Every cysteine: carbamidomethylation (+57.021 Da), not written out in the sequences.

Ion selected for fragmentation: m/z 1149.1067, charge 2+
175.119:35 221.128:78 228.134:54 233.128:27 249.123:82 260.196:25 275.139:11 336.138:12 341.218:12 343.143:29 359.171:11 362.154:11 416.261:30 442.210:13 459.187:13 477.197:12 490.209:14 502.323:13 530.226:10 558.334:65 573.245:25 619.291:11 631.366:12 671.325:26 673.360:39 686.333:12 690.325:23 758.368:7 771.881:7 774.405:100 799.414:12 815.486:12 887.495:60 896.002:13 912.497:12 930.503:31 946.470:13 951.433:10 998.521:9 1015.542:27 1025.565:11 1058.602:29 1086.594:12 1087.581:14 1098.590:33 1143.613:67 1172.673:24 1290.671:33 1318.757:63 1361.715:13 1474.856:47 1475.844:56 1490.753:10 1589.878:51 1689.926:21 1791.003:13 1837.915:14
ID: TFMGATVDGVFLKDLAEELLK
Reliability: 0.99
Competing matches: none found
Formula: C105H169N23O32S
Mass error: -1.6 ppm
Bonds covered: 10 of 20
Observed mass: 2296.199 Da
Marked peaks:
175.119 35 unknown
221.128 78 a2+
228.134 54 unknown
233.128 27 unknown
249.123 82 b2+
260.196 25 y2+
275.139 11 unknown
336.138 12 FMG internal
341.218 12 unknown
343.143 29 unknown
359.171 11 unknown
362.154 11 b3-H2O+
416.261 30 unknown
442.210 13 unknown
459.187 13 unknown
477.197 12 unknown
490.209 14 b5-H2O+
502.323 13 y4+
530.226 10 unknown
558.334 65 unknown
573.245 25 unknown
619.291 11 unknown
631.366 12 y5+
671.325 26 unknown
673.360 39 unknown
686.333 12 unknown
690.325 23 b7-H2O+
758.368 7 unknown
771.881 7 unknown
774.405 100 unknown
799.414 12 unknown
815.486 12 y7+
887.495 60 unknown
896.002 13 unknown
912.497 12 y8-H2O+
930.503 31 unknown
946.470 13 unknown
951.433 10 unknown
998.521 9 unknown
1015.542 27 unknown
1025.565 11 unknown
1058.602 29 y9+
1086.594 12 unknown
1087.581 14 unknown
1098.590 33 y20++
1143.613 67 unknown
1172.673 24 unknown
1290.671 33 unknown
1318.757 63 y11+
1361.715 13 unknown
1474.856 47 y13+
1475.844 56 unknown
1490.753 10 unknown
1589.878 51 y14+
1689.926 21 unknown
1791.003 13 unknown
1837.915 14 unknown

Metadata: The sample originates from Salmo salar. Plasma diluted to 40 µg protein, in-solution trypsin digestion, ZipTip C18 cleanup; nanoLC on 50 cm Acclaim PepMap C18 coupled to Q Exactive, DDA top-10 HCD, label-free MS1 quantification with MaxQuant. Sample details: material: blood plasma. Cleaved with trypsin. These spectra were measured on Q Exactive.